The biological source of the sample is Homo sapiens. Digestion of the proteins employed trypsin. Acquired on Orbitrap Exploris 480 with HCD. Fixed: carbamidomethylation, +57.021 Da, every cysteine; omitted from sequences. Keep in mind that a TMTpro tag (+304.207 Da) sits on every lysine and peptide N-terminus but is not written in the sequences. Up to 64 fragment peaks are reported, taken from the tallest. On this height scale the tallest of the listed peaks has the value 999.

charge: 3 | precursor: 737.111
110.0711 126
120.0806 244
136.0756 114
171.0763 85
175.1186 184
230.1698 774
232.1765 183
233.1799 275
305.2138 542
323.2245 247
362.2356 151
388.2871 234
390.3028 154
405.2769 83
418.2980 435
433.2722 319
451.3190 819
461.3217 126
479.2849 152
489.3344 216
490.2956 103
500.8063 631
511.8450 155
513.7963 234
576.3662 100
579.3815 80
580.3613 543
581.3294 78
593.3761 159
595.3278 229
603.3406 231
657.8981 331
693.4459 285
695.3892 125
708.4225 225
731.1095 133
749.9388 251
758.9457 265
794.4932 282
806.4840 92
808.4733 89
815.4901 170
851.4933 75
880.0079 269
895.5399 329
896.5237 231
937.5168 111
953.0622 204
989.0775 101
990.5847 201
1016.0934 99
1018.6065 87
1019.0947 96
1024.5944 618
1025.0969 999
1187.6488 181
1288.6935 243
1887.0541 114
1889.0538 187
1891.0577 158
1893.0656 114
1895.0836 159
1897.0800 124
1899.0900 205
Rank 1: LAKTYETTLEK (99%)
Formula: C82[13C]21H172N16[15N]6O29
Calculated monoisotopic mass: 2208.3187 Da
Share of listed intensity explained: 43%
Bond coverage: 10 of 10
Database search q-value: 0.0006
From protein: Albumin (ALB, P02768)
Position in protein: 373-383
Observed mass: 2208.311 Da
Residues whose order the peaks leave open: none
Matched peaks:
110.0711 126 none
120.0806 244 none
136.0756 114 Imm-Y
171.0763 85 none
175.1186 184 none
230.1698 774 none
232.1765 183 none
233.1799 275 none
305.2138 542 tag ion
323.2245 247 none
362.2356 151 none
388.2871 234 none
390.3028 154 a1
405.2769 83 none
418.2980 435 b1
433.2722 319 none
451.3190 819 y1
461.3217 126 b3^2+
479.2849 152 none
489.3344 216 b2
490.2956 103 none
500.8063 631 none
511.8450 155 b4^2+
513.7963 234 none
576.3662 100 none
579.3815 80 none
580.3613 543 y2
581.3294 78 none
593.3761 159 b5^2+
595.3278 229 none
603.3406 231 none
657.8981 331 b6^2+
693.4459 285 y3
695.3892 125 none
708.4225 225 b7^2+
731.1095 133 precursor-18^3+
749.9388 251 b8-18^2+
758.9457 265 b8^2+
794.4932 282 y4
806.4840 92 b9-18^2+
808.4733 89 none
815.4901 170 b9^2+
851.4933 75 none
880.0079 269 b10^2+
895.5399 329 y5
896.5237 231 y10^2+
937.5168 111 none
953.0622 204 none
989.0775 101 none
990.5847 201 none
1016.0934 99 none
1018.6065 87 none
1019.0947 96 none
1024.5944 618 none
1025.0969 999 none
1187.6488 181 y7
1288.6935 243 y8
1887.0541 114 none
1889.0538 187 none
1891.0577 158 none
1893.0656 114 none
1895.0836 159 none
1897.0800 124 none
1899.0900 205 none